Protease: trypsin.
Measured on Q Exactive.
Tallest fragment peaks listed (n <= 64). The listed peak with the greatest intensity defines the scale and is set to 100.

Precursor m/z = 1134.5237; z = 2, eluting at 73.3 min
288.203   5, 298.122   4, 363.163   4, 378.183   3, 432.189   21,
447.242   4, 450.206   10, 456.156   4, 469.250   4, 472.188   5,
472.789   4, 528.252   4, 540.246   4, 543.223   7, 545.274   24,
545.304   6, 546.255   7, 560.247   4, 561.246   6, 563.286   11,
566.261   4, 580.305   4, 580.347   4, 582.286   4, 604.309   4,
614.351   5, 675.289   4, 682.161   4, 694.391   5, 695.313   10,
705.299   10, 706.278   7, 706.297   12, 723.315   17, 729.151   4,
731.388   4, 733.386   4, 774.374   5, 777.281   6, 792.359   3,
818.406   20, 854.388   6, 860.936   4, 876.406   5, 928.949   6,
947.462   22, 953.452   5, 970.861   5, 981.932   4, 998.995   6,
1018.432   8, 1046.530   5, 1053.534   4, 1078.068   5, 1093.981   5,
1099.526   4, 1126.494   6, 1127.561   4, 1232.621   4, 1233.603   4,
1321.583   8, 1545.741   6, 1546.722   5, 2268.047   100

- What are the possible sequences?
  1. AYQSLC[+57.0215]PSEWVESWQELR [near certain]

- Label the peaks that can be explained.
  {"2268.047": "prec", "545.274": "b5-H2O", "947.462": "y7", "432.189": "b4-H2O", "818.406": "y6", "723.315": "b6", "563.286": "b5", "705.299": "b6-H2O", "450.206": "b4", "1321.583": "b11", "1018.432": "b9-H2O", "546.255": "b5-NH3", "706.278": "b6-NH3", "1545.741": "y12", "545.304": "y4", "288.203": "y2", "1046.530": "y8", "953.452": "y15^2+", "363.163": "b3", "731.388": "y5", "1232.621": "y9"}

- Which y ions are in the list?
  y2, y4, y5, y6, y7, y8, y9, y12 and y15.

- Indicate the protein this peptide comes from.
  Uncharacterized protein (CHLRE_06g304350v5, A8IN92), residues 122 to 139.